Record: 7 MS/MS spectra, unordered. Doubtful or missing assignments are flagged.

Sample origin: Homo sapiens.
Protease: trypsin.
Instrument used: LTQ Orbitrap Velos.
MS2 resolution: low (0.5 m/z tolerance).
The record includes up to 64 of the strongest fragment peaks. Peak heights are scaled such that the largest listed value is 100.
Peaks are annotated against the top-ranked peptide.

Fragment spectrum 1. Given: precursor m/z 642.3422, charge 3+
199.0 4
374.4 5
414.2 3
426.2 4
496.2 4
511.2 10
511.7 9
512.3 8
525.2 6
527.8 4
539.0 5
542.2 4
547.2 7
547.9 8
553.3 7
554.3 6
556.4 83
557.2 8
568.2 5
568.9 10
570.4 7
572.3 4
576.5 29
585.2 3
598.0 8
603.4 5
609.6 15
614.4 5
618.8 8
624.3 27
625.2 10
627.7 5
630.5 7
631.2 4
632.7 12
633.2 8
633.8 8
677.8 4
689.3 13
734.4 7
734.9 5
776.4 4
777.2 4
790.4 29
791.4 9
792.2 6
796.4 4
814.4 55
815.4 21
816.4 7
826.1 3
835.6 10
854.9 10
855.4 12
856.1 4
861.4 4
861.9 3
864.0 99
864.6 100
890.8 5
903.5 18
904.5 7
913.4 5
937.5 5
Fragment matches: 689.3 is y6, 790.4 is y7, 903.5 is y8, 556.4 is y10++, 677.8 is y12++, 734.4 is y13++, 835.6 is y15++, 864.0 is y16++, 576.5 is y16+++, 913.4 is y17++, 609.6 is y17+++, 199.0 is b2, 814.4 is b8, 618.8 is b12++, 776.4 is b14++, 854.9 is y16-H2O++, 553.3 is b6-H2O, 796.4 is b8-H2O, 511.7 is b10++ or y9-H2O++, 791.4 is y7 M+1, 815.4 is b8 M+1, 904.5 is y8 M+1
Ranked matches: {"VVGSDLKDAHLTWEVAGK": "confident, 99%"}
Error: -0.3 ppm; Bonds covered: 10 of 17; Measured neutral mass: 1924.005 Da; Order not shown by the fragments: S4-D5, K7-D8, A9-H10, W13-E14, V15-K18

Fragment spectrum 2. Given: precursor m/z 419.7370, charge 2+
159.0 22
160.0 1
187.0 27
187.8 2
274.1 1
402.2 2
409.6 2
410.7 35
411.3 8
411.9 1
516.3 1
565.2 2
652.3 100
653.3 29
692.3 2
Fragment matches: 565.2 is y5, 652.3 is y6, 187.0 is b2, 274.1 is b3, 692.3 is b7, 159.0 is a2, 410.7 is precursor-H2O++, 653.3 is y6 M+1
Ranked matches: {"SVSTAVFK": "leaning, 75%"}
Measured neutral mass: 837.459 Da

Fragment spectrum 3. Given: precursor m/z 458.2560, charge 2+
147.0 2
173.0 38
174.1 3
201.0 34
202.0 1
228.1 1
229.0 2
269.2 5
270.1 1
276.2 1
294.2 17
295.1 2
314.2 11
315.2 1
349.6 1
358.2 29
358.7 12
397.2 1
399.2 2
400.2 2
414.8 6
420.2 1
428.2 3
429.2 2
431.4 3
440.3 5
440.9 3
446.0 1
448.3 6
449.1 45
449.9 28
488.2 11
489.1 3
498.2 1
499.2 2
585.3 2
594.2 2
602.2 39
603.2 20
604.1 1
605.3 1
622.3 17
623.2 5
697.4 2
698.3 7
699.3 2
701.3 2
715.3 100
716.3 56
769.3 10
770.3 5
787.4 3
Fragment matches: 147.0 is y1, 294.2 is y2, 488.2 is y4, 602.2 is y5, 715.3 is y6, 358.2 is y6++, 414.8 is y7++, 201.0 is b2, 314.2 is b3, 428.2 is b4, 622.3 is b6, 769.3 is b7, 585.3 is y5-NH3, 697.4 is y6-H2O, 698.3 is y6-NH3, 173.0 is a2, 449.1 is precursor-H2O++, 489.1 is y4 M+1, 603.2 is y5 M+1, 623.2 is b6 M+1, 699.3 is y6-NH3 M+1, 716.3 is y6 M+1, 770.3 is b7 M+1
Ranked matches: {"SLLNGHFK": "confident, 99%"}
Error: +0.1 ppm; Bonds covered: 6 of 7; Species: Homo sapiens; Measured neutral mass: 914.497 Da; Order not shown by the fragments: G5-H6

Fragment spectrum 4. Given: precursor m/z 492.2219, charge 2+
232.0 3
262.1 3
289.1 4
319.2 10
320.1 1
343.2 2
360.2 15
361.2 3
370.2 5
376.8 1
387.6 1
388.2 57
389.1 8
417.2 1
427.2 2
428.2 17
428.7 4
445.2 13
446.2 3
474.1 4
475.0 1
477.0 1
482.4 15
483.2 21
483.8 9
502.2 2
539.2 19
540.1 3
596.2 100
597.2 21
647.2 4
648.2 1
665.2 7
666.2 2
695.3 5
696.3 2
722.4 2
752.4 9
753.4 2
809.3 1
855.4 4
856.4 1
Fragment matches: 262.1 is y2, 319.2 is y3, 539.2 is y5, 596.2 is y6, 695.3 is y7, 752.4 is y8, 855.4 is y9, 428.2 is y9++, 232.0 is b3, 289.1 is b4, 388.2 is b5, 445.2 is b6, 502.2 is b7, 665.2 is b8, 722.4 is b9, 809.3 is b10, 370.2 is b5-H2O, 427.2 is b6-H2O, 647.2 is b8-H2O, 360.2 is a5, 474.1 is a7, 483.2 is precursor-H2O++, 389.1 is b5 M+1, 446.2 is b6 M+1, 540.1 is y5 M+1, 597.2 is y6 M+1, 648.2 is b8-H2O M+1, 666.2 is b8 M+1, 696.3 is y7 M+1, 753.4 is y8 M+1, 856.4 is y9 M+1
Ranked matches: {"GACGVGGYGSR": "confident, 99%"}
Error: +0.2 ppm; Bonds covered: 9 of 10; Species: Homo sapiens; Measured neutral mass: 982.429 Da; Order not shown by the fragments: G1-A2

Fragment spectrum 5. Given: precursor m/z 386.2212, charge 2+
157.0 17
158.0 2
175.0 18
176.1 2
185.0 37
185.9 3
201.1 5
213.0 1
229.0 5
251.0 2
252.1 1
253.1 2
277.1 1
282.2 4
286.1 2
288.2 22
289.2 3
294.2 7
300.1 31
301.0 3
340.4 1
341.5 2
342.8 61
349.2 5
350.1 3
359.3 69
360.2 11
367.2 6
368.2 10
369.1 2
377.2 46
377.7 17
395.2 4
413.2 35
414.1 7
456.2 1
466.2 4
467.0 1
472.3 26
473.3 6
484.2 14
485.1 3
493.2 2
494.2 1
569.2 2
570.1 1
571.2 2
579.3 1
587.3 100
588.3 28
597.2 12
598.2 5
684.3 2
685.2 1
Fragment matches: 175.0 is y1, 288.2 is y2, 359.3 is y3, 472.3 is y4, 587.3 is y5, 294.2 is y5++, 342.8 is y6++, 185.0 is b2, 300.1 is b3, 413.2 is b4, 484.2 is b5, 597.2 is b6, 282.2 is b3-H2O, 395.2 is b4-H2O, 466.2 is b5-H2O, 157.0 is a2 or y1-H2O, 377.2 is precursor-H2O++, 360.2 is y3 M+1, 414.1 is b4 M+1, 467.0 is b5-H2O M+1, 473.3 is y4 M+1, 485.1 is b5 M+1, 588.3 is y5 M+1, 598.2 is b6 M+1
Ranked matches: {"SPDLAIR": "confident, 99%"}
Error: -1.0 ppm; Bonds covered: 6 of 6; Species: Homo sapiens; Measured neutral mass: 770.428 Da; Order not shown by the fragments: none

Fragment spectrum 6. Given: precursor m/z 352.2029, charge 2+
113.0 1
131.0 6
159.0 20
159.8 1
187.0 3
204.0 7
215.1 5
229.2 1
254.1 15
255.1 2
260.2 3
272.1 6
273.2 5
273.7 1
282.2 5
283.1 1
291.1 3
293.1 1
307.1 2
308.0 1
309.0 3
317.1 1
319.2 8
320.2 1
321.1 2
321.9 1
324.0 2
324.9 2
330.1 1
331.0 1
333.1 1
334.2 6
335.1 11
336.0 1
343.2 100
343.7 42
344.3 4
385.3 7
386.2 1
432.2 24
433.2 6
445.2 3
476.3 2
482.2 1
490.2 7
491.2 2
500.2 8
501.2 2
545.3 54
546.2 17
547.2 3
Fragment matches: 204.0 is y2, 432.2 is y4, 272.1 is b3, 500.2 is b5, 187.0 is y2-NH3, 254.1 is b3-H2O, 343.2 is precursor-H2O++, 433.2 is y4 M+1, 501.2 is b5 M+1
Ranked matches: {"SLADIGK": "doubtful, 25%", "TGVELGK": "doubtful, 20%", "ALSDLGK": "doubtful, 10%"}
Measured neutral mass: 702.391 Da

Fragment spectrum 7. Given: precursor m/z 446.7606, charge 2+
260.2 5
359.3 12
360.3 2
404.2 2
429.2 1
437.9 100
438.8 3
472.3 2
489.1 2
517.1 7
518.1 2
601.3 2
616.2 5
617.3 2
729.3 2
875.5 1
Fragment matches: 260.2 is y2, 359.3 is y3, 404.2 is b3-NH3, 517.1 is b4-NH3, 616.2 is b5-NH3, 729.3 is b6-NH3, 437.9 is precursor-H2O++, 360.3 is y3 M+1, 518.1 is b4-NH3 M+1, 617.3 is b5-NH3 M+1
Ranked matches: {"QYEIVIK": "confident, 99%"}
Error: +0.1 ppm; Bonds covered: 2 of 6; Species: Homo sapiens; Measured neutral mass: 891.507 Da; Order not shown by the fragments: Q1-I4, I6-K7